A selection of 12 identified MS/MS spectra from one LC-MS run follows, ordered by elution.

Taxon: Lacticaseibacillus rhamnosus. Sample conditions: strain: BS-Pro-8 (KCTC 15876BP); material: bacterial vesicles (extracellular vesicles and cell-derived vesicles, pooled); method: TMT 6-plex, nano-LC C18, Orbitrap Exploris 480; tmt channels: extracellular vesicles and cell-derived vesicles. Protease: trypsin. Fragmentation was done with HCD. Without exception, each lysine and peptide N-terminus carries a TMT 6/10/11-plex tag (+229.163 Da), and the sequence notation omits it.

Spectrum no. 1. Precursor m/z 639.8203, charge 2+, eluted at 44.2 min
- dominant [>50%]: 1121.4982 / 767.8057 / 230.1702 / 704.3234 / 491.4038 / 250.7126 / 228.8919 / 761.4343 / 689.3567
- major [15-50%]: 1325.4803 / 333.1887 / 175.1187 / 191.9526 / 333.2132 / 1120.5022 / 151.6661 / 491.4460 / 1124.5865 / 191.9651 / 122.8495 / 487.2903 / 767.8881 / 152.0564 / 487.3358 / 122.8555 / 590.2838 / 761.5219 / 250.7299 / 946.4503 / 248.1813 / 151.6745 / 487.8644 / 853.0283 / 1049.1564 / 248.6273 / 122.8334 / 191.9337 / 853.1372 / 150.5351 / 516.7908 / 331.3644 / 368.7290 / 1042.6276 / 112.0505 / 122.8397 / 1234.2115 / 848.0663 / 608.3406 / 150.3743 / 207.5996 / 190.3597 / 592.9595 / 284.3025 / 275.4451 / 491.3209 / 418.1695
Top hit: MNDNIESAR
ID confidence: 90%
Alternatives: none
Mass error: +1.8 ppm | Cleavages seen: 4 of 8
Annotated peaks:
175.12  y1
230.17  whole tag
333.19  y3
333.21  a1
590.28  b3
689.36  y6
704.32  b4
946.45  b6

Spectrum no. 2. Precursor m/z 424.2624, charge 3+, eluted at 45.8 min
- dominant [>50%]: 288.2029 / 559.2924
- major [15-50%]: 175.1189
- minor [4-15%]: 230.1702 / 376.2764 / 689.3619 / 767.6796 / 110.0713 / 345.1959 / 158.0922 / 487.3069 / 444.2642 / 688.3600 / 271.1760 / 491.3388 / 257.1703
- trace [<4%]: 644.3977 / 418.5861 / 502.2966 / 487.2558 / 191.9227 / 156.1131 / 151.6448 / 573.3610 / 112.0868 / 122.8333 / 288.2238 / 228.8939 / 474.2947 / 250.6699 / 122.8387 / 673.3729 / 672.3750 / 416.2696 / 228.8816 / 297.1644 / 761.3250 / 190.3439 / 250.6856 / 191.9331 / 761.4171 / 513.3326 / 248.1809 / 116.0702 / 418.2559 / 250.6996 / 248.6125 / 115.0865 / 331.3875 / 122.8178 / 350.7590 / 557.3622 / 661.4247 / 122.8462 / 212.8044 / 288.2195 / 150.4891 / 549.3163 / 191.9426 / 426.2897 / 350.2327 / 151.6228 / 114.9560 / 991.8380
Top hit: MIVANHK
ID confidence: 90%
Alternatives: none
Mass error: +1.6 ppm | Cleavages seen: 5 of 6
Annotated peaks:
110.07  imm H
230.17  whole tag
257.17  y2(2+)
376.28  y1
418.26  p-H2O(3+)
418.59  p-NH3(3+)
474.29  b2
513.33  y2
573.36  b3
644.40  b4

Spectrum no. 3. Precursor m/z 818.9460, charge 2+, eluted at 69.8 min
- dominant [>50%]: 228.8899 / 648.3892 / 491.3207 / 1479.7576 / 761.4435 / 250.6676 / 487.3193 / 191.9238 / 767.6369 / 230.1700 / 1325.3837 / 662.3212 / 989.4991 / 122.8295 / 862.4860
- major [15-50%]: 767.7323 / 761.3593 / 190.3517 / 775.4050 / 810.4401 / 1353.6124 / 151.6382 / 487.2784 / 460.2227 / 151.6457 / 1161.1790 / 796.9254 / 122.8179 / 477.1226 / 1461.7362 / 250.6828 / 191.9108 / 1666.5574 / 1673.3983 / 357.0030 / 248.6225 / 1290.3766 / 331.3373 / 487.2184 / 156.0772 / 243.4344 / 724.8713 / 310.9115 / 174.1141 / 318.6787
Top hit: DDTTIVDGAGSK
ID confidence: 90%
Alternatives: none
Mass error: +3.2 ppm | Cleavages seen: 4 of 11
Annotated peaks:
230.17  whole tag
460.22  b2
648.39  y5
662.32  b4
775.41  b5
862.49  y7
989.50  b7

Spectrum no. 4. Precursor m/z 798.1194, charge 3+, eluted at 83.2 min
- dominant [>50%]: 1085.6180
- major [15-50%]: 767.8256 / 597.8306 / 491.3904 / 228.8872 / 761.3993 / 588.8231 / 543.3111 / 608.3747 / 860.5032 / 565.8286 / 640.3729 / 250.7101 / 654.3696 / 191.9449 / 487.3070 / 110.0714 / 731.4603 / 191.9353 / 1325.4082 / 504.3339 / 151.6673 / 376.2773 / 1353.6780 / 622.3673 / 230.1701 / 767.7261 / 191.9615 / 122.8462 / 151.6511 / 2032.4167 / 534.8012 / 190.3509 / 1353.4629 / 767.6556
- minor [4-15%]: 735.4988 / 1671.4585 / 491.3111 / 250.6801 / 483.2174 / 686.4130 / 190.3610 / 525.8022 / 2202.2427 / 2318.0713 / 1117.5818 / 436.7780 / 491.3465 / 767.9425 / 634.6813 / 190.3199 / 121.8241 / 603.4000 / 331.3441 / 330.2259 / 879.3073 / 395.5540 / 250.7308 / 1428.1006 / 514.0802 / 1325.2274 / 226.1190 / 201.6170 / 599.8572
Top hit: M(ox)PLVLHGGSGIPQEQVQK
ID confidence: 99%
Alternatives: none
Mass error: +0.6 ppm | Cleavages seen: 10 of 17
Annotated peaks:
110.07  imm H
230.17  whole tag
376.28  y1
483.22  internal PQEQ
487.31  y2-NH3
504.33  y2
525.80  b8(2+)
534.80  y7-NH3(2+)
543.31  y7(2+)
588.82  b10-H2O(2+)
597.83  b10(2+)
599.86  y8(2+)
603.40  y3
640.37  y16(3+)
654.37  b11(2+)
686.41  b4
731.46  y4
735.50  b5-CH4SO
860.50  y5
1085.62  y7

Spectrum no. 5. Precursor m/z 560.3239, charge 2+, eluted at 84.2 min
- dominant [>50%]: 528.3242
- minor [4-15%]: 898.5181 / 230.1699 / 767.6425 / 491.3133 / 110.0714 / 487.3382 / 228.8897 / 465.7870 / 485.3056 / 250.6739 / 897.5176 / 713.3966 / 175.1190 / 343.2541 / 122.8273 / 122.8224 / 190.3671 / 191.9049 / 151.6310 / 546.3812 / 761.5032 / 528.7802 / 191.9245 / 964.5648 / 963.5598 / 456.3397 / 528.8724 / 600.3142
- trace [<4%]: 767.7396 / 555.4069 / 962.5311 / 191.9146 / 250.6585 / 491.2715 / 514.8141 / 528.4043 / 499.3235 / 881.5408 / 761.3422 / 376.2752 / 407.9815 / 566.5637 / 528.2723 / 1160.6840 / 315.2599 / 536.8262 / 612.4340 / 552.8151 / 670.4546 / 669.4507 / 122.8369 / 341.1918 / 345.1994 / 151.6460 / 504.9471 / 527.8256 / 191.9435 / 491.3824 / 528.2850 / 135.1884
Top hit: LIVGGM(ox)ER
ID confidence: 90%
Alternatives: none
Mass error: +1.1 ppm | Cleavages seen: 6 of 7
Annotated peaks:
175.12  y1
230.17  whole tag
315.26  a1
343.25  b1
456.34  b2
528.32  p-CH4SO(2+)
555.41  b3
600.31  y6-CH4SO
612.43  b4
669.45  b5
713.40  y7-CH4SO

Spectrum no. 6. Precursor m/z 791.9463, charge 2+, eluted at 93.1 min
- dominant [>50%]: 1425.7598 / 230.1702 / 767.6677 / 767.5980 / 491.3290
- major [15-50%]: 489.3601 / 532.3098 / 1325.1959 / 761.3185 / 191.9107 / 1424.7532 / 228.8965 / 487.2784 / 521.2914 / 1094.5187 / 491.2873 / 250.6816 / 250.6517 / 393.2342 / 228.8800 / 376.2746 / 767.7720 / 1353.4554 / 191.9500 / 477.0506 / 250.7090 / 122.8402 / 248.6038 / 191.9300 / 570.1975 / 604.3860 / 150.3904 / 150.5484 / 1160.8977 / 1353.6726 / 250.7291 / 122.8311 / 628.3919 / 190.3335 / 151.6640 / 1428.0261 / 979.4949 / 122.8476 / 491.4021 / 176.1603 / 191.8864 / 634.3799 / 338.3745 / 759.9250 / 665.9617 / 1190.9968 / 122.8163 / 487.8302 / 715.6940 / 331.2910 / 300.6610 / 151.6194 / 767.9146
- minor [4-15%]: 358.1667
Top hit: YQLTEDDLK
ID confidence: 90%
Alternatives: none
Mass error: +7.9 ppm | Cleavages seen: 6 of 8
Annotated peaks:
230.17  whole tag
376.27  y1
393.23  b1
489.36  y2
521.29  b2
604.39  y3
634.38  b3
979.49  b6
1094.52  b7

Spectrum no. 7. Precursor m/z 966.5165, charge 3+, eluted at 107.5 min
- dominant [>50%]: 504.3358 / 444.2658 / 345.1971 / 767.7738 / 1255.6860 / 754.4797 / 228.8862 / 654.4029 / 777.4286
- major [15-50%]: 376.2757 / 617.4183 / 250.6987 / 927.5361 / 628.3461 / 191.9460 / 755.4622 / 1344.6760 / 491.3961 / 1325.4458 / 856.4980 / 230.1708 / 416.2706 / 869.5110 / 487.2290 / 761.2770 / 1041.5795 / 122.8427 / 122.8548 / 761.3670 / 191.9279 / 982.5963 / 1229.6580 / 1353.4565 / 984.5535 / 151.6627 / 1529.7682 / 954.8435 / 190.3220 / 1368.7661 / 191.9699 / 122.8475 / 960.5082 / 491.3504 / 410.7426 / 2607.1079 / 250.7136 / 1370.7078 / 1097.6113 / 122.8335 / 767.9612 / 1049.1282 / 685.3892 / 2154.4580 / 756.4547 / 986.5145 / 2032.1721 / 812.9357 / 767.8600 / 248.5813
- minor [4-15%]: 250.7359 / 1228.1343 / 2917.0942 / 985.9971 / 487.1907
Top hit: DVPITTAGGTSDGQIGTDLDHIQK
ID confidence: 99%
Alternatives: none
Mass error: +3.2 ppm | Cleavages seen: 18 of 23
Annotated peaks:
230.17  whole tag
345.20  b1
376.28  y1
416.27  a2
444.27  b2
504.34  y2
617.42  y3
628.35  y9(2+)
654.40  b4
754.48  y4
777.43  y12(2+)
856.50  b6
869.51  y5
927.54  b7
960.51  p-H2O(3+)
982.60  y6
984.55  b8
986.00  y17(2+)
1041.58  b9
1097.61  y7
1229.66  b11
1255.69  y9
1344.68  b12
1368.77  y10
1529.77  b14

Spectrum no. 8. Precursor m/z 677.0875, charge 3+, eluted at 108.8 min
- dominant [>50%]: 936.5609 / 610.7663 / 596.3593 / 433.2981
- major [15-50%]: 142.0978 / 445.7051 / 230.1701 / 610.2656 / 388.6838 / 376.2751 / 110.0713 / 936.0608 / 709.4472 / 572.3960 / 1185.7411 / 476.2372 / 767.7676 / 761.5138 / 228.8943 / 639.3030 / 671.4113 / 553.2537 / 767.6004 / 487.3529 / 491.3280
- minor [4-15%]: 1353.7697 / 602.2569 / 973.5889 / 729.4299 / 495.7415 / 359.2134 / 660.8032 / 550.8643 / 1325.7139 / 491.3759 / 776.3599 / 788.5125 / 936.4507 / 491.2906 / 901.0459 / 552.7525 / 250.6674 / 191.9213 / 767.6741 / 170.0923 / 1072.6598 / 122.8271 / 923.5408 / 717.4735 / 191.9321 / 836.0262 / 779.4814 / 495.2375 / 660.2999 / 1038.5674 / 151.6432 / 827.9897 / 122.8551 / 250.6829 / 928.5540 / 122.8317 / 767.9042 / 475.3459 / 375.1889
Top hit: EITGWIGNKPVK
ID confidence: 90%
Alternatives: none
Mass error: +3.3 ppm | Cleavages seen: 6 of 11
Annotated peaks:
230.17  whole tag
359.21  b1
376.28  y1
475.35  y2
550.86  y6(2+)
572.40  y3
671.41  p-NH3(3+)
729.43  b9(2+)
779.48  y10(2+)
836.03  y11(2+)
Likely co-fragmented peptide: MDYHNVDDVLYGK (3+, m/z 676.35): y2 433.30, b2 476.24, y3 596.36, b3 639.30, y4 709.45, b4 776.36, y6 923.54, y7 1038.57

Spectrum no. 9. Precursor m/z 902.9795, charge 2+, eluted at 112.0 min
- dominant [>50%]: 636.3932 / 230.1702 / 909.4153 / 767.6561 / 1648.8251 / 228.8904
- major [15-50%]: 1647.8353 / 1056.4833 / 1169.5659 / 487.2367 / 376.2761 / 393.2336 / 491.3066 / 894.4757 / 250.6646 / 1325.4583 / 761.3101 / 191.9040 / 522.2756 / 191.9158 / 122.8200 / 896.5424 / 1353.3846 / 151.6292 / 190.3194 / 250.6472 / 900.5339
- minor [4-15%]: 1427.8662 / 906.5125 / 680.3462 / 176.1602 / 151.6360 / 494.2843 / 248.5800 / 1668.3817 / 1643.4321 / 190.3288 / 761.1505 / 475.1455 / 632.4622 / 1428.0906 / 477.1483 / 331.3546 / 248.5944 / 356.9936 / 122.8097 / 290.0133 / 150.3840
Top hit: YETGNDFLPYK
ID confidence: 99%
Alternatives: none
Mass error: -0.2 ppm | Cleavages seen: 7 of 10
Annotated peaks:
230.17  whole tag
376.28  y1
393.23  b1
494.28  a2
522.28  b2
636.39  y3
680.35  b4
896.54  y5
909.42  b6
1056.48  b7
1169.57  b8

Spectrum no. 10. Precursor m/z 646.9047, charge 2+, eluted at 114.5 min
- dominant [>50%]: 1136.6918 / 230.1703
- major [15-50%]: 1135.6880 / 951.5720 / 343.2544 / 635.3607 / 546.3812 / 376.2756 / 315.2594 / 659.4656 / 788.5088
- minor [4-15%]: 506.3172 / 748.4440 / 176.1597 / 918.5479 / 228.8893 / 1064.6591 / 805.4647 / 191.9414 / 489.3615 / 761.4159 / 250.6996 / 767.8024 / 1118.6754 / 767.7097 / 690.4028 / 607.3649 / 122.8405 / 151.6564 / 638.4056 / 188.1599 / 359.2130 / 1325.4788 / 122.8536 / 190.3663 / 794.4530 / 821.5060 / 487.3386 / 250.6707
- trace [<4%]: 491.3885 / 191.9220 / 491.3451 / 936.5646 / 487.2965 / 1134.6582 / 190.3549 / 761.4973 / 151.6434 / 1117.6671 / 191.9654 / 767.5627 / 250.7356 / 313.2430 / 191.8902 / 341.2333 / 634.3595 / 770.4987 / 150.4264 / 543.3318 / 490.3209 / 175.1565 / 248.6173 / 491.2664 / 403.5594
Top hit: ELAFLNK
ID confidence: 90%
Alternatives: none
Mass error: +3.3 ppm | Cleavages seen: 6 of 6
Annotated peaks:
230.17  whole tag
359.21  b1
376.28  y1
490.32  y2
543.33  b3
690.40  b4
821.51  y5

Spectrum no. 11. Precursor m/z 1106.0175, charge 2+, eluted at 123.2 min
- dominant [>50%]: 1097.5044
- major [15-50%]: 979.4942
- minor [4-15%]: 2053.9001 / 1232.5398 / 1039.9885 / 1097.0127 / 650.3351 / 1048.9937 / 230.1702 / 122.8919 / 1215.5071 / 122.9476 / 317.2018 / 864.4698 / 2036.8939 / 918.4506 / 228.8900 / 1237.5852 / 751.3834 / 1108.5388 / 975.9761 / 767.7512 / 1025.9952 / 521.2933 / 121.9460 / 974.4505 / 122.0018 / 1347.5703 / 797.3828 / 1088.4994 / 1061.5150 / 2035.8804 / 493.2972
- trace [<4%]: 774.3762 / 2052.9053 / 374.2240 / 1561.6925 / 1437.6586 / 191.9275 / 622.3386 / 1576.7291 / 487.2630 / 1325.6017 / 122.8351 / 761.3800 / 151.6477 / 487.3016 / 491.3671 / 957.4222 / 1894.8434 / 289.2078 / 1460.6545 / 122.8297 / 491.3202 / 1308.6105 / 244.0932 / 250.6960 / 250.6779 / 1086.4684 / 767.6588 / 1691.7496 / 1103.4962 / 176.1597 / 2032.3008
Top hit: SGFETIDEEAERLENEN
ID confidence: 99%
Alternatives: none
Mass error: +1.2 ppm | Cleavages seen: 14 of 16
Annotated peaks:
230.17  whole tag
244.09  y2-H2O
289.21  a1
317.20  b1
374.22  b2
493.30  a3
521.29  b3
622.34  a4
650.34  b4
751.38  b5
774.38  y6
797.38  b12(2+)
864.47  b6
918.45  b14(2+)
957.42  y8-NH3
974.45  y8
979.49  b7
1039.99  b16(2+)
1086.47  y9-NH3
1097.01  p-H2O(2+)
1097.50  p-NH3(2+)
1103.50  y9
1108.54  b8
1215.51  y10-NH3
1232.54  y10
1237.59  b9
1308.61  b10
1347.57  y11
1437.66  b11
1460.65  y12
1561.69  y13
1576.73  b12-NH3
1894.84  y16

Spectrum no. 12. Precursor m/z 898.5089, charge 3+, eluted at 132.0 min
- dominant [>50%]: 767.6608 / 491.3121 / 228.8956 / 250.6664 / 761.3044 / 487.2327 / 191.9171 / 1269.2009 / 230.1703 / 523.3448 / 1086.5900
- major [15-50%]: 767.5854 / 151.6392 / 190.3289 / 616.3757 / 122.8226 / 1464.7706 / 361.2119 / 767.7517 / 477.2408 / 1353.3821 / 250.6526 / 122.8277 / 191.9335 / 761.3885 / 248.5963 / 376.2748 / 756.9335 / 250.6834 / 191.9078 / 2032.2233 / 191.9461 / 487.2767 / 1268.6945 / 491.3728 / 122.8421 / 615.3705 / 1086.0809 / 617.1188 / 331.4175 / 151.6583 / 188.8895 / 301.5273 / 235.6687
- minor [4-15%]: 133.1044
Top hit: MLAAAANKPADETTIVDFK
ID confidence: 90%
Alternatives: none
Mass error: -1.1 ppm | Cleavages seen: 6 of 18
Annotated peaks:
230.17  whole tag
361.21  b1
376.27  y1
523.34  y2
615.37  b8(2+)
616.38  b4
756.93  b11(2+)
1086.08  b17(2+)
1086.59  b17(2+)+i
1464.77  y11